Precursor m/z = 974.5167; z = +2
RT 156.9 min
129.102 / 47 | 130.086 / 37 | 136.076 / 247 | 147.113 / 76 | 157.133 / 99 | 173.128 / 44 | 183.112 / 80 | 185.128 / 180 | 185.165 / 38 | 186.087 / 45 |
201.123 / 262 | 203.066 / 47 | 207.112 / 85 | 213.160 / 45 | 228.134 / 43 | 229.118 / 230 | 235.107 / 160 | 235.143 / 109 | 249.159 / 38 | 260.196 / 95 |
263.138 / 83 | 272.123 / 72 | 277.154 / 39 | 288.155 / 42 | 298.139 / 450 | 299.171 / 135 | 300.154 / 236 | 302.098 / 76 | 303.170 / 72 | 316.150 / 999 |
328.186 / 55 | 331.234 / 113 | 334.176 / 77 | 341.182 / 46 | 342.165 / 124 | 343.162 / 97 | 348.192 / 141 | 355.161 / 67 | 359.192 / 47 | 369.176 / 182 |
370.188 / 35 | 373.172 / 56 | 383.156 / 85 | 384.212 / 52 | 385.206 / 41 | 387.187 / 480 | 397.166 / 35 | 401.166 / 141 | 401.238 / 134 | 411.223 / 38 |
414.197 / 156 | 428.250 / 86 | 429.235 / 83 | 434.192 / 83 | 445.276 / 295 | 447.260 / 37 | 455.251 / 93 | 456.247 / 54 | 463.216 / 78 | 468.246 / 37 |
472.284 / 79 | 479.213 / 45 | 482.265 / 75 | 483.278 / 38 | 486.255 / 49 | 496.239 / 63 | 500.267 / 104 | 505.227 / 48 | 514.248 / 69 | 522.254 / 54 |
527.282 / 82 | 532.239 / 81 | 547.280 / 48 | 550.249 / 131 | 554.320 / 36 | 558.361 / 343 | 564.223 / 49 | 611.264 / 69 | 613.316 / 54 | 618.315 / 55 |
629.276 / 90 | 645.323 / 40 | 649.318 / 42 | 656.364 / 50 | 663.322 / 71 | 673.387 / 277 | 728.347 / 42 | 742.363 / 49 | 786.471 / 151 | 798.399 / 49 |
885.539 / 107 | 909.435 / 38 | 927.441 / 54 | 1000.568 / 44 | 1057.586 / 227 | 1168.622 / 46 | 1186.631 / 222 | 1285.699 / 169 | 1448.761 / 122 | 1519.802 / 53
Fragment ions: {"147.113": "y(1) +K", "260.196": "y(2) +L", "331.234": "y(3) +A", "445.276": "y(4) +N", "558.361": "y(5) +L", "673.387": "y(6) +D", "786.471": "y(7) +I", "885.539": "y(8) +V", "1000.568": "y(9) +D", "1057.586": "y(10) +G", "1186.631": "y(11) +E", "1285.699": "y(12) +V", "1448.761": "y(13) +Y", "1519.802": "y(14) +A", "201.123": "b(2) +LS", "316.150": "b(3) +D", "429.235": "b(4) +L", "500.267": "b(5) +A", "129.102": "y(1)-H2O", "130.086": "y(1)-NH3", "428.250": "y(4)-NH3", "656.364": "y(6)-NH3", "1168.622": "y(11)-H2O", "183.112": "b(2)-H2O", "298.139": "b(3)-H2O", "411.223": "b(4)-H2O", "482.265": "b(5)-H2O", "645.323": "b(6)-H2O", "173.128": "a(2)", "288.155": "a(3)", "401.238": "a(4)", "157.133": "int(LA-CO)", "185.128": "int(LA)", "185.165": "int(VI-CO)", "186.087": "int(NA)", "203.066": "int(SD)", "207.112": "int(AY-CO)", "213.160": "int(VI)", "228.134": "int(LN)", "229.118": "int(DL)", "235.107": "int(AY)", "235.143": "int(YV-CO)", "263.138": "int(YV)", "272.123": "int(GDV)", "299.171": "int(LNA)", "300.154": "int(DLA)", "302.098": "int(EGD)", "328.186": "int(DVI)", "334.176": "int(AYV)", "343.162": "int(DLN)", "348.192": "int(LAY)", "385.206": "int(GDVI)", "387.187": "int(SDLA)", "401.166": "int(VEGD)", "414.197": "int(DLNA)", "447.260": "int(LAYV)", "456.247": "int(IDLN)", "463.216": "int(DLAY)", "136.076": "imm. Y"}
Suggested sequence: LSDLAYVEGDVIDLNALK (0.99)
Modifications: none; Molecular formula: C87H142N20O30; Calculated monoisotopic mass: 1947.0201 Da; Mass error: -0.6 ppm; Matched intensity: 76%; Protein's organism: Proteus mirabilis; Order taken from the database: L1-S2

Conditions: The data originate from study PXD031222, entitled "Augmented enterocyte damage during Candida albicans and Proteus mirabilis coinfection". Organisms in this study: Candida albicans and Proteus mirabilis HI4320. Sample conditions: strain: HI4320; medium: KBM cell culture medium; treatment: none (unconditioned medium); time: 5 h. Proteolysis: trypsin. The mass spectrometer was Q Exactive HF.